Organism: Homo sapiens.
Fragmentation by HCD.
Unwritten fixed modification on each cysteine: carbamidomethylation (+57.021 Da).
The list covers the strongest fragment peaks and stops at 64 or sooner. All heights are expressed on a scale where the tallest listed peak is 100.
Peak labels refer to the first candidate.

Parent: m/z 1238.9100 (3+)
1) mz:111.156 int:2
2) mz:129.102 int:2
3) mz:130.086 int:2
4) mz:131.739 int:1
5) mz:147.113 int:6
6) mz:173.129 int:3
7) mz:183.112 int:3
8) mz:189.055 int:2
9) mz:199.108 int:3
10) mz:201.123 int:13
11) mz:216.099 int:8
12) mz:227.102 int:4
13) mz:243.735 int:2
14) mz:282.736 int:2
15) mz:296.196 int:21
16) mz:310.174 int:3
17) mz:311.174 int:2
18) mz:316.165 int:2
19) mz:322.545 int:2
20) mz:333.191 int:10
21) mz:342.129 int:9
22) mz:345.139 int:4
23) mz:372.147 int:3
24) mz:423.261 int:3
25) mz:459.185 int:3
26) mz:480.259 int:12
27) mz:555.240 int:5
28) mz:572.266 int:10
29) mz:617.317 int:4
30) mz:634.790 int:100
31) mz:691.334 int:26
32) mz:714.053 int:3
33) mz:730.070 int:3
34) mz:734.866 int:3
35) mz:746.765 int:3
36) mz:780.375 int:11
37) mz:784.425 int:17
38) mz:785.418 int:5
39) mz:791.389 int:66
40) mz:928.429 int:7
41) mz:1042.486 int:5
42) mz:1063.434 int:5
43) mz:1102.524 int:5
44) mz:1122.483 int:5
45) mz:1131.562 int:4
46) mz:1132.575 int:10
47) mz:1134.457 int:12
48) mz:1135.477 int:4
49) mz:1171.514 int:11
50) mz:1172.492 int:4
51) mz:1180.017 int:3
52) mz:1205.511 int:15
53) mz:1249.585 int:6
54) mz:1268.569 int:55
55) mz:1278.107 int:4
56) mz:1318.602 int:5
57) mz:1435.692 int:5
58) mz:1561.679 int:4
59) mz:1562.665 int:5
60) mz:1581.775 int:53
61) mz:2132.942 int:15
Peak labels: 634.790 = y9++, 791.389 = y12++, 1268.569 = y9, 1581.775 = y12, 691.334 = y10++, 201.123 = int LS, 480.259 = y3, 780.375 = y5, 1171.514 = y8, 333.191 = y2, 342.129 = int PED, 147.113 = y1, 1042.486 = y7, 617.317 = y4, 227.102 = int PE, 183.112 = int LS-H2O, 173.129 = int LS-CO, 199.108 = int PE-CO, 130.086 = y1-NH3, 316.165 = y2-NH3, 129.102 = y1-H2O
Potential peptides:
1. CEADVSSDLRKEVENHYTLSLPEDFYHFWK | 90%
Mods: only the fixed ones | Calculated mass: 3713.7097 Da | Precursor mass error: -0.4 ppm | Share of listed intensity explained: 64% | Protein: Putative histone PARylation factor 1-like (A8MVJ9)